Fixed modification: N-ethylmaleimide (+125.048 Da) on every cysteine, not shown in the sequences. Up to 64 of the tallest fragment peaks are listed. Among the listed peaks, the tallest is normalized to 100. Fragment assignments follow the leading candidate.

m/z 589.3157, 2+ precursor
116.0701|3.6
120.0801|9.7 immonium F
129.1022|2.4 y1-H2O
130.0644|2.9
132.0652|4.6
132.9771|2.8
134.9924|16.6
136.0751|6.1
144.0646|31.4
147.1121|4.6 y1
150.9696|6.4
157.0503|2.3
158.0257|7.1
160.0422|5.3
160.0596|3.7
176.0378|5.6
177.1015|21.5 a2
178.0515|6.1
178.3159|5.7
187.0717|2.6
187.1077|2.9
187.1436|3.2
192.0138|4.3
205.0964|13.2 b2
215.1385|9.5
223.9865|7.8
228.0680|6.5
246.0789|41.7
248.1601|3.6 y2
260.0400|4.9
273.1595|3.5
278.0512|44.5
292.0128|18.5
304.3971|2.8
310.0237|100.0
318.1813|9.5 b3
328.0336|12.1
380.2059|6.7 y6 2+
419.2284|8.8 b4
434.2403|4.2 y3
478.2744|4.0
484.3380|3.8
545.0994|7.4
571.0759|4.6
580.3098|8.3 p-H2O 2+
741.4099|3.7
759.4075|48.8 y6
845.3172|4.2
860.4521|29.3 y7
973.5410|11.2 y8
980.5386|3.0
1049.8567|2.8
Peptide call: GFLTPDLWTK
Match probability: 0.99
Monoisotopic mass: 1176.6179 Da; Explained intensity: 31%; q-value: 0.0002; Protein: Small ribosomal subunit protein uS5 (FGENESH: predicted gene_3.548, A0A061AXW8); Protein positions: 226-235; Species: Rhodotorula toruloides; Termini: one end was not made by the enzyme

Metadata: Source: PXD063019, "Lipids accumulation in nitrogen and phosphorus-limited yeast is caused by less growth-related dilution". The study's record names Yarrowia lipolytica and Rhodotorula toruloides. Sample details: strain: IFO0880; material: cells; method: label-free data-dependent acquisition, Orbitrap Fusion Lumos. The peptides come from proteins digested with trypsin. Dissociation method: HCD.